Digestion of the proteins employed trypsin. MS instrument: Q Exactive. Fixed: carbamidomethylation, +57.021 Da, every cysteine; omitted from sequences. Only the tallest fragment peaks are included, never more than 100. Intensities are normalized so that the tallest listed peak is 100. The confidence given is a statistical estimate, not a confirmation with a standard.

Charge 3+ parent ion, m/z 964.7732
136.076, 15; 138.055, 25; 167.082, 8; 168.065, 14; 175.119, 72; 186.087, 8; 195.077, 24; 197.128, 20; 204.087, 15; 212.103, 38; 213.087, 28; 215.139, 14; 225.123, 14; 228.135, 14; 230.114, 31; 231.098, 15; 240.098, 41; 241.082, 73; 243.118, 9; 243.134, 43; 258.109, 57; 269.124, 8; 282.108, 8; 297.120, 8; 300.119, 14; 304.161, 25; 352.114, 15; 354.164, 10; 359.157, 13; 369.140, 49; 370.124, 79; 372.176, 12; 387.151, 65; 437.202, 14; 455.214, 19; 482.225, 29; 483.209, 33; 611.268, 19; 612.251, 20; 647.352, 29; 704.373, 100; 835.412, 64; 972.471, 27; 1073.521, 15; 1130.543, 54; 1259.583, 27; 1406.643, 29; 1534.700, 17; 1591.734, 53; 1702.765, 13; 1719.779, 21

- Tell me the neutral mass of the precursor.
  Evaluating 3 × (m/z − 1.00728) gives 2891.298 Da.

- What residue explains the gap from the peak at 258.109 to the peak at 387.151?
  Observed 129.042, residue mass 129.043, matched to glutamate (E).

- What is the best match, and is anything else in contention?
  1) QEELESTEAGVQGGAFEGTHMGPFVER (very strong, 99%)

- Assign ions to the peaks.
  175.119: y1
186.087: int. QG
213.087: int. TE-H2O
215.139: int. EL-CO
225.123: int. EL-H2O
228.135: int. VQ
230.114: a2
231.098: int. TE
240.098: b2-H2O
241.082: b2-NH3
243.134: int. EL
258.109: b2
304.161: y2
354.164: int. EEL-H2O
359.157: a3
369.140: b3-H2O
370.124: b3-NH3
372.176: int. EEL
387.151: b3
482.225: b4-H2O
483.209: b4-NH3
611.268: b5-H2O
612.251: b5-NH3
647.352: y5
704.373: y6
835.412: y7
972.471: y8
1073.521: y9
1130.543: y10
1259.583: y11
1406.643: y12
1534.700: y14
1591.734: y15
1702.765: y16-NH3
1719.779: y16

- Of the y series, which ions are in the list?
  y1, y2, y5, y6, y7, y8, y9, y10, y11, y12, y14, y15 and y16.

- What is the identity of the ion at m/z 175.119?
  The ion at m/z 175.119 is y1, corresponding to the last residue (R), charge 1+.